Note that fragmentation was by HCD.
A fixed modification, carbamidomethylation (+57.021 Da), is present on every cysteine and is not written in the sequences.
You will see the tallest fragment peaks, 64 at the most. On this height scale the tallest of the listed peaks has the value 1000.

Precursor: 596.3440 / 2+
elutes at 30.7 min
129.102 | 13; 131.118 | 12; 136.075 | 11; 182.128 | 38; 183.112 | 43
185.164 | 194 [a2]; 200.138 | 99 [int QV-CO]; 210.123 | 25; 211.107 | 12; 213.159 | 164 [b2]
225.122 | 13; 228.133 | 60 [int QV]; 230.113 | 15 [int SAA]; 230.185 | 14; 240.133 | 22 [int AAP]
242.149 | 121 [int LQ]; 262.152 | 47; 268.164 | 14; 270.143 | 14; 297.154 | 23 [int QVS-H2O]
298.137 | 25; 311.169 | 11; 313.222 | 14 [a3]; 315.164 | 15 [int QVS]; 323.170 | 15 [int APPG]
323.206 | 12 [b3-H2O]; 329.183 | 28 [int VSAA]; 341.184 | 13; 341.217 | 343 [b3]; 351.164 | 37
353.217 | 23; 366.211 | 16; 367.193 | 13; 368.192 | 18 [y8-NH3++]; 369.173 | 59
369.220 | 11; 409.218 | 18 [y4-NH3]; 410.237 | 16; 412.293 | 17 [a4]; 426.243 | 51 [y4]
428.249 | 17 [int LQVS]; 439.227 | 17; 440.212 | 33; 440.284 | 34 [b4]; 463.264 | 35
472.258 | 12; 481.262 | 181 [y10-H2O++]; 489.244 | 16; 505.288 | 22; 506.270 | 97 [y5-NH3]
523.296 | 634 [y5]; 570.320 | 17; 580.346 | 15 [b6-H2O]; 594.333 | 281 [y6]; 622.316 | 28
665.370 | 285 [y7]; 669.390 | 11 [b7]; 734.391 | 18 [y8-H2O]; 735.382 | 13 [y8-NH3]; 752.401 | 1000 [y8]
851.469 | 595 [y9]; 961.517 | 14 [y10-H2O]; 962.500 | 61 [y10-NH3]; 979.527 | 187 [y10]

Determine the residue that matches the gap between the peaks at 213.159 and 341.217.
Observed difference: 128.058. Matching residue: glutamine (Q). Residue mass: 128.059.

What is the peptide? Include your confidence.
VLQVSAAPPGPR
Posterior probability: 0.99

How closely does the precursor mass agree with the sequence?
-3.1 ppm, based on a calculated m/z of 596.3459.

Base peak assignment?
The identity of the m/z 752.401 peak is y8: the last 8 residues (SAAPPGPR), charge 1+.

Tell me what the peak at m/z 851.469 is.
The signal at m/z 851.469 corresponds to y9, namely the last 9 residues (VSAAPPGPR), charge 1+.

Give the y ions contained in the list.
y4, y5, y6, y7, y8, y9 and y10.